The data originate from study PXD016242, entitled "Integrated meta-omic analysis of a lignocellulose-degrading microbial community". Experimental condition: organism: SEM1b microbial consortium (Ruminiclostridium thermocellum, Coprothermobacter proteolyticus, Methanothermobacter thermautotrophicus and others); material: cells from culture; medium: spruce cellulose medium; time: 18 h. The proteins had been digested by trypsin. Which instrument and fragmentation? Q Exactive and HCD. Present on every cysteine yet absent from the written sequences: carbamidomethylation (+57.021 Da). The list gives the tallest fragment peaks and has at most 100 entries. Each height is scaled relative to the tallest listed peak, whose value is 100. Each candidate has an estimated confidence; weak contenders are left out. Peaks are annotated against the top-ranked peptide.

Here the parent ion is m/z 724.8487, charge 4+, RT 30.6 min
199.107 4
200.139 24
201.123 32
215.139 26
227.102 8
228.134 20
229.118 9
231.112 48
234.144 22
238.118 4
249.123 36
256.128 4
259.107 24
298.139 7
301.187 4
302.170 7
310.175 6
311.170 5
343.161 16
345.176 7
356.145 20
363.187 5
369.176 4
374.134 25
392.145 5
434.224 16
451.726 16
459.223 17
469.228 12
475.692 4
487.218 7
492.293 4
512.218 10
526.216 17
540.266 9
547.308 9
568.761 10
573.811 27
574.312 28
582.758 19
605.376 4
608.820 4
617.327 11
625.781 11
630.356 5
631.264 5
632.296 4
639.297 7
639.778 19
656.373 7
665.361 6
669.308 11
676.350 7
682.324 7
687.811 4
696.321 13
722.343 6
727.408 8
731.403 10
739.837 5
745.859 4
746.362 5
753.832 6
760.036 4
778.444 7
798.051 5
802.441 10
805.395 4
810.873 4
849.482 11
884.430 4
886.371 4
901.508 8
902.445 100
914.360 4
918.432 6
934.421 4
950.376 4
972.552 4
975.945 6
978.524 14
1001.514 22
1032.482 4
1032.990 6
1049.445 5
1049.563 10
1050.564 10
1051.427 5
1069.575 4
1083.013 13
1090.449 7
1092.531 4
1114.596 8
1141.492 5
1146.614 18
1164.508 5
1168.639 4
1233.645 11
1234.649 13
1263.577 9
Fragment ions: 234.144 -> y2+, 363.187 -> y3+, 434.224 -> y4+, 547.308 -> y5+, 676.350 -> y6+, 805.395 -> y7+, 902.445 -> y8+, 451.726 -> y8++, 1001.514 -> y9+, 1114.596 -> y10+, 918.432 -> y16++, 975.945 -> y17++, 1032.482 -> y18++, 1083.013 -> y19++, 722.343 -> y19+++, 760.036 -> y20+++, 798.051 -> y21+++, 392.145 -> b3+, 345.176 -> y3-H2O+, 884.430 -> y8-H2O+, 1233.645 -> y11-H2O+, 617.327 -> y11-H2O++, 259.107 -> b2-H2O+, 374.134 -> b3-H2O+, 487.218 -> b4-H2O+, 249.123 -> a2+, 343.161 -> internal DIN, 356.145 -> internal PEE, 469.228 -> internal PEEI, 540.266 -> internal PEEIA, 669.308 -> internal PEEIAE, 1032.990 -> y18++ isotope, 1234.649 -> y11-H2O+ isotope
Best hit: EFDINITIDHCTEGHLVPEEIAESK (99%)
Molecular formula: C125H194N32O45S
Theoretical neutral mass: 2895.3597 Da
Share of listed intensity explained: 42%
Backbone bonds with an ion: 16 of 24
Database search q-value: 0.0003
Protein match: Dihydroorotase (COPRO5265_0356, B5Y7H5)
Location: 240-264
Organism: Coprothermobacter proteolyticus
Order taken from the database: E1-D3, H10-H15, S24-K25
Probably mixed in: TLSPAEALNQLYK, charge 2, m/z 724.39; its peaks: 215.139 -> b2+, 302.170 -> b3+, 310.175 -> y2+, 665.361 -> y5+, 778.444 -> y6+, 849.482 -> y7+, 978.524 -> y8+, 1049.563 -> y9+, 1146.614 -> y10+